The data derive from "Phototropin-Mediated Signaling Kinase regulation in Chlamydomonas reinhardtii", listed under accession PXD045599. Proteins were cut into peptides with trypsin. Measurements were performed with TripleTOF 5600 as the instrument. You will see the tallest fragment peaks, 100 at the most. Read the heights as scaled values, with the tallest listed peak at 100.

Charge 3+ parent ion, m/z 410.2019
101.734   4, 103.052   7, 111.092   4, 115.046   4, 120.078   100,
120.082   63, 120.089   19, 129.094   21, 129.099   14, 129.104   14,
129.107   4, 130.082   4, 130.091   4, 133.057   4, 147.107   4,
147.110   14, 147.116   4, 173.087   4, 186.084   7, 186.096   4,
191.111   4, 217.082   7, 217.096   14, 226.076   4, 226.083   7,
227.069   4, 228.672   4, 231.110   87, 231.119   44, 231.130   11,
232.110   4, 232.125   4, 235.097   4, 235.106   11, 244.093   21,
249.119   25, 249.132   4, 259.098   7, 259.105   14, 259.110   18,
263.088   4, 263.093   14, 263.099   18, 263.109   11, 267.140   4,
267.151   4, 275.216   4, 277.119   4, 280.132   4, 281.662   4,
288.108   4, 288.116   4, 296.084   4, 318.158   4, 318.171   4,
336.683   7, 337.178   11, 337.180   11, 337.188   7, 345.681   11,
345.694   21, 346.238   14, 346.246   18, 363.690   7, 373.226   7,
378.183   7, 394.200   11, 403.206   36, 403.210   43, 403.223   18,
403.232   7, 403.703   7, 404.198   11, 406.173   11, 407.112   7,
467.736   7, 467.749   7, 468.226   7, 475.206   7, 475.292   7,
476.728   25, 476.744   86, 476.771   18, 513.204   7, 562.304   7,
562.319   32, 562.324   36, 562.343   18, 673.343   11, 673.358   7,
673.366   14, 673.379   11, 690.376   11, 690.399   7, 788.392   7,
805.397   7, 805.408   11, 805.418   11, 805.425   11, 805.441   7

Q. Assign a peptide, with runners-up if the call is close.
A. EFFDQSEAKK (99%)

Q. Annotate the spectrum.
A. {"120.08": "imm F", "129.10": "y(1)-H2O", "147.11": "y(1)", "249.12": "a(2)", "259.11": "b(2)-H2O", "277.12": "b(2)", "281.66": "y(5)^2+", "336.68": "y(6)-H2O^2+", "337.18": "y(6)-NH3^2+", "345.69": "y(6)^2+", "346.25": "y(3)", "394.20": "y(7)-H2O^2+", "403.21": "y(7)^2+", "404.20": "precursor-H2O^3+", "406.17": "b(3)-H2O", "467.74": "y(8)-H2O^2+", "468.23": "y(8)-NH3^2+", "475.29": "y(4)", "476.74": "y(8)^2+", "562.32": "y(5)", "673.36": "y(6)-NH3", "690.38": "y(6)", "788.39": "y(7)-NH3", "805.41": "y(7)"}

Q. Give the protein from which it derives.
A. Uncharacterized protein (CHLRE_01g011000v5, A8HP90), residues 167 to 176.

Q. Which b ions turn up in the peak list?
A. b2.

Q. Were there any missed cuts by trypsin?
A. Missed sites: 1, after K9.